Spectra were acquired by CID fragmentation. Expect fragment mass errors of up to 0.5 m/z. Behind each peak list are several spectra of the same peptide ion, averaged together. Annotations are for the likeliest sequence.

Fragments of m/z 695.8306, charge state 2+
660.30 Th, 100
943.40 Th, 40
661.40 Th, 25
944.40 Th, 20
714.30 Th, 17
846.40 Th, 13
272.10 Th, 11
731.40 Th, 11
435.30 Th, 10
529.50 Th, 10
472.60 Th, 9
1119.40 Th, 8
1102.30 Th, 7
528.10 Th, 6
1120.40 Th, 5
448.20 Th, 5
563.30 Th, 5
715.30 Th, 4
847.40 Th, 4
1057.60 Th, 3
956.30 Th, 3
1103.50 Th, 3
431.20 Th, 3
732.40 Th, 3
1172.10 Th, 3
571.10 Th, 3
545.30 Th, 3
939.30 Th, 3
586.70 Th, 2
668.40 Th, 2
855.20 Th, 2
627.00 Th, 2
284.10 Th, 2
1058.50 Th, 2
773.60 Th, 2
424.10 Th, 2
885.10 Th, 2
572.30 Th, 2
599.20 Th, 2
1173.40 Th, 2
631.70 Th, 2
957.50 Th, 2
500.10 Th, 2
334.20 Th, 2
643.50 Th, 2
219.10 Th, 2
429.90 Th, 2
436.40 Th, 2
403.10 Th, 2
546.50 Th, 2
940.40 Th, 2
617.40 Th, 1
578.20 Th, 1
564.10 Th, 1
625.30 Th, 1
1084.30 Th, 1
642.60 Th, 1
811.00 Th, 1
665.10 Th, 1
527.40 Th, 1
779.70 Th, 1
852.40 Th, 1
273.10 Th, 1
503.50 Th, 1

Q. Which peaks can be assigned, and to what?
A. y2 +PR 272.10 | y3 +Y 435.30 | y4 +Q 563.30 | y5 +P 660.30 | y6 +W 846.40 | y7 +P 943.40 | y7^2+ 472.60 | y8 +N 1057.60 | y8^2+ 529.50 | y9^2+ +D 586.70 | b4 448.20 | b6 +PW 731.40 | b8 +PQ 956.30 | b9 +Y 1119.40 | b4-NH3 431.20 | b5-NH3 528.10 | b6-NH3 714.30 | b8-NH3 939.30 | b9-NH3 1102.30 | y3 isotope 436.40 | y5 isotope 661.40 | b6-NH3 isotope 715.30 | b6 isotope 732.40 | y6 isotope 847.40 | b8-NH3 isotope 940.40 | y7 isotope 944.40 | y8 isotope 1058.50 | b9-NH3 isotope 1103.50 | b9 isotope 1120.40

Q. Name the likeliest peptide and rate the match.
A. AFDNPWPQYPR
Chance of being right: 0.99

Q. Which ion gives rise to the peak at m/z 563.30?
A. The peak at m/z 563.30 is assigned to y4, which represents the last 4 residues (QYPR), charge 1+.

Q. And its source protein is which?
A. Glutamate synthase [NADH] (glt1, Q9C102), residues 1938 to 1948.

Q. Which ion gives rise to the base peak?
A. The peak at m/z 660.30 comes from y5, that is, the last 5 residues (PQYPR), charge 1+.

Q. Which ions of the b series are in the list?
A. b4, b6, b8 and b9.